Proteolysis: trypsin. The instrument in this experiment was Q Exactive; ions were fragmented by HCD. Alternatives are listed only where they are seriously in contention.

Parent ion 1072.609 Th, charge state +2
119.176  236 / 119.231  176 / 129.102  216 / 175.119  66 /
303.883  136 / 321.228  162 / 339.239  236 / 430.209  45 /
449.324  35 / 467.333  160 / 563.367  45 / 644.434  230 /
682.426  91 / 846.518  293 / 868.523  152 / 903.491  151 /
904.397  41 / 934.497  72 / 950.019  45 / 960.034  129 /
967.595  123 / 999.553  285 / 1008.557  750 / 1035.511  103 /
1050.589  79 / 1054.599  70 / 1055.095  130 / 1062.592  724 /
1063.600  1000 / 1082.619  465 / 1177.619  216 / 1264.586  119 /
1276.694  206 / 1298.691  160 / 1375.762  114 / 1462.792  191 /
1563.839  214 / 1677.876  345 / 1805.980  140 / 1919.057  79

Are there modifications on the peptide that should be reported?
No modification to report.

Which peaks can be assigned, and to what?
846.518: y7
1062.592: y9
1177.619: y10
1276.694: y11
1375.762: y12
1462.792: y13
1563.839: y14
1677.876: y15
1805.980: y16
903.491: y16(2+)
1919.057: y17
960.034: y17(2+)
1008.557: y18(2+)
339.239: b3
467.333: b4
682.426: b6
868.523: b8
967.595: b9
1082.619: b10
1298.691: b12
950.019: b17(2+)
999.553: b18(2+)
129.102: y1-H2O
321.228: b3-H2O
449.324: b4-H2O
563.367: b5-H2O
1063.600: parent-H2O(2+)

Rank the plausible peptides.
* KPLKNTSVVDSEPVRFTVK (99%)

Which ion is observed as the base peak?
The identity of the m/z 1063.600 peak is parent-H2O(2+): the whole peptide after loss of water.

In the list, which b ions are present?
b3, b4, b6, b8, b9, b10, b12, b17 and b18.

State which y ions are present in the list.
y7, y9, y10, y11, y12, y13, y14, y15, y16, y17 and y18.